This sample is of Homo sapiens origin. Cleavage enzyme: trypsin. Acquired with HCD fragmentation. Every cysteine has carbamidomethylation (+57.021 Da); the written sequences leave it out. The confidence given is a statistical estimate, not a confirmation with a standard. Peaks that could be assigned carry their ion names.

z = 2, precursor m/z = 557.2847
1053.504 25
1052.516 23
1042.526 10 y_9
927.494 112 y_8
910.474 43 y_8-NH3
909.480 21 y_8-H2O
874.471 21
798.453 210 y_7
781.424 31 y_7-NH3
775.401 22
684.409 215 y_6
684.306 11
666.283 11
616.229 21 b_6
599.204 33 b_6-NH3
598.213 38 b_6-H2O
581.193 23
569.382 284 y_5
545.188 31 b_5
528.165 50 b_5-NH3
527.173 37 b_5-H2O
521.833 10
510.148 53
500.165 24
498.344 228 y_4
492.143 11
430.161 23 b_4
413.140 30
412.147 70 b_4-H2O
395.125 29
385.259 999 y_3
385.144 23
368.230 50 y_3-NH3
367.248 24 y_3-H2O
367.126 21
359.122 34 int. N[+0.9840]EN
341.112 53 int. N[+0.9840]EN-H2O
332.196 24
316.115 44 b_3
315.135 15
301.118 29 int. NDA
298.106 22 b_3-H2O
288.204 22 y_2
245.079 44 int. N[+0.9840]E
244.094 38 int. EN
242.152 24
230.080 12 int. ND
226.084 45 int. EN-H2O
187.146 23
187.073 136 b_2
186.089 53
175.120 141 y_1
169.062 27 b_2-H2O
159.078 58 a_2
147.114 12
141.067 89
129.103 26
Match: AN[+0.9840]ENDAIPIR - very high, 99%
Modified residues: deamidation on N2
Mass error: +7.8 ppm
Share of listed intensity explained: 84%
Cleavages seen: 9 of 9
Species: Homo sapiens
Neutral mass: 1112.555 Da